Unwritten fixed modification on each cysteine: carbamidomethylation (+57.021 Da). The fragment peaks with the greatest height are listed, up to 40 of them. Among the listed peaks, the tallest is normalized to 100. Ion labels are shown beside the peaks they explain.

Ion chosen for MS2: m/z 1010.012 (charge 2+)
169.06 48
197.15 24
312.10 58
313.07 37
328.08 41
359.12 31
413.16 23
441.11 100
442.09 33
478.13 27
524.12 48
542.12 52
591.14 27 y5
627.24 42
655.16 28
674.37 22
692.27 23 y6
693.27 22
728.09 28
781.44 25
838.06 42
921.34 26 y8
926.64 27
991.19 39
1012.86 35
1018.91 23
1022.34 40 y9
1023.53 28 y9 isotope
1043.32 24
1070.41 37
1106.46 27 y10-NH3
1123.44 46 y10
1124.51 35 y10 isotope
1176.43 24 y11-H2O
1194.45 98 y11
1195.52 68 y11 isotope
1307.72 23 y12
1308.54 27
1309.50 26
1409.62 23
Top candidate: GIPVDETLATTTQTDVETK
Probability correct: 90%
Modifications: none
From protein: Tetratricopeptide TPR_2 (Tery_3314, Q10ZA6)
Species: Trichodesmium erythraeum

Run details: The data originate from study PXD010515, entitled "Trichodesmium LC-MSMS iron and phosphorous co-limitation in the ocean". The origin of the sample is Trichodesmium erythraeum IMS101. Sample details: strain: IMS101. Digestion was done with trypsin. The instrument in this experiment was Orbitrap Fusion. Expect fragment mass errors of up to 0.5 m/z.